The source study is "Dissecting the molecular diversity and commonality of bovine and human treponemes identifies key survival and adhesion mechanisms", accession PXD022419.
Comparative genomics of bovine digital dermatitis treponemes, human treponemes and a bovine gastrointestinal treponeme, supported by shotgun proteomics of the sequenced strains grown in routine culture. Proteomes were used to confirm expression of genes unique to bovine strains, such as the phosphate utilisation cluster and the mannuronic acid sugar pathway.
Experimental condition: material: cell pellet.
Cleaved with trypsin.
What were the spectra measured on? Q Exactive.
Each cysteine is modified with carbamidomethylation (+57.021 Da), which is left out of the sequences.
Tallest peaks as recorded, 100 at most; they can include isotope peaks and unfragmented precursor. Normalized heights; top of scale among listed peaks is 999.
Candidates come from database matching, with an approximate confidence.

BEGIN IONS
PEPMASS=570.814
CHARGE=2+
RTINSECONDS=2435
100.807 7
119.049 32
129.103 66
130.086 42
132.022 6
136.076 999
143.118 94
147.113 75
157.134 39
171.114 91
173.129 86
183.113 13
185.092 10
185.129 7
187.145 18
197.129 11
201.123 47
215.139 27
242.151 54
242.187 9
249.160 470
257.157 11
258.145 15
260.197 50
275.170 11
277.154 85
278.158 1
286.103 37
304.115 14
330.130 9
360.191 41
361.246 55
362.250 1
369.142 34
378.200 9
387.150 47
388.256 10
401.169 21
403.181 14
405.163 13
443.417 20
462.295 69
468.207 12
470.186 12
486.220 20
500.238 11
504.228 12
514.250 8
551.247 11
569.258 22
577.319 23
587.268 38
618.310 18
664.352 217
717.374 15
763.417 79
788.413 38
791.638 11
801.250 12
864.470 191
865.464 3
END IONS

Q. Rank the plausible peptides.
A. YLTVSDTTLK - 0.99

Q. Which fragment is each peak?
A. 136.076: imm(Y); 249.160: a2; 664.352: y6; 864.470: y8; 173.129: int(TV-CO); 277.154: b2; 763.417: y7; 147.113: y1; 462.295: y4; 129.103: y1-H2O; 361.246: y3; 260.197: y2; 201.123: int(TV); 130.086: y1-NH3; 360.191: b3-H2O; 286.103: int(SDT-H2O); 215.139: int(LT); 577.319: y5; 187.145: int(LT-CO); 304.115: int(SDT); 403.181: int(TVSD); 183.113: int(TV-H2O); 405.163: int(SDTT); 197.129: int(LT-H2O); 378.200: b3; 242.187: y2-H2O; 362.250: y3 isotope; 278.158: b2 isotope

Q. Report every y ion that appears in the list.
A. y1, y2, y3, y4, y5, y6, y7 and y8.